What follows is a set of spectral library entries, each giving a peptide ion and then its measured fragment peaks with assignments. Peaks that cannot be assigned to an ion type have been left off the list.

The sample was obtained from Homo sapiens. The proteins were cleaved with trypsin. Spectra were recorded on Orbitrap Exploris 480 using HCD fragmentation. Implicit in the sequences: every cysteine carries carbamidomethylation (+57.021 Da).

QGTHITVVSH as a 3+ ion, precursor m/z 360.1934
110.071	72	H immonium
156.077	100	y1
157.082	5	y1 M+1
169.061	3	b2-NH3
173.128	11	internal TV-CO
199.145	3	internal VV
201.124	5	internal TV
225.098	26	y2-H2O
239.113	5	internal TH
243.108	69	y2
260.138	4	b5-H2O++
296.134	6	internal GTH
311.154	9	b6-NH3++
324.169	7	y3-H2O
342.178	32	y3
396.720	5	y7++
406.184	16	b4-H2O
407.167	41	b4-NH3
441.245	11	y4
520.251	15	b5-NH3
542.291	13	y5
621.292	11	b6-NH3
655.381	3	y6
720.361	5	b7-NH3
Posterior probability: 99%

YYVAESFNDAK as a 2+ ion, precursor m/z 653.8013
120.081	8	F immonium
129.102	12	y1-H2O
136.076	100	Y immonium
218.151	8	y2
299.139	74	a2
327.134	35	b2
333.180	5	y3
426.203	8	b3
447.222	6	y4
681.316	13	y6
810.364	13	y7
881.402	40	y8
980.468	31	y9
Posterior probability: 99%

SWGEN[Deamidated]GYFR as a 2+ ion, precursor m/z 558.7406
120.080	8	F immonium
136.076	10	Y immonium
159.091	14	W immonium
175.118	13	y1
246.123	70	a2
274.118	27	b2
305.161	4	y2-NH3
322.188	3	y2
331.141	5	b3
485.245	2	y3
542.271	35	y4
640.276	4	y5-NH3
657.298	34	y5
768.333	2	y6-H2O
786.339	11	y6
825.347	5	y7-H2O
826.336	5	y7-NH3
843.361	100	y7
Posterior probability: 99%

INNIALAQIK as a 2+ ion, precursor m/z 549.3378
129.102	90	y1-H2O
130.087	22	y1-NH3
147.113	46	y1
200.140	43	a2
211.109	27	b2-NH3
228.134	100	b2
260.198	37	y2
313.187	24	internal LAQ
342.177	38	b3
459.291	41	y4
572.376	43	y5
643.414	89	y6
756.495	19	y7
870.542	45	y8
984.582	21	y9
Posterior probability: 99%

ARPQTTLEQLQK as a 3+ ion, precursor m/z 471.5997
129.102	70	y1-H2O
130.087	52	y1-NH3
147.113	59	y1
211.120	69	b2-NH3
228.144	40	b2
257.162	34	y2-H2O
258.145	40	y2-NH3
268.651	46	b5-H2O++
275.171	36	y2
319.175	46	b6-H2O++
353.179	18	internal LEQ-H2O
371.194	40	internal LEQ
388.254	39	y3
425.259	22	a4
453.259	73	b4
499.288	22	y4-NH3
516.319	29	y4
526.305	22	a5
536.294	41	b5-H2O
554.305	46	b5
627.351	47	y5-H2O
637.343	51	b6-H2O
645.356	72	y5
655.348	65	b6
758.436	100	y6
859.491	28	y7
Posterior probability: 99%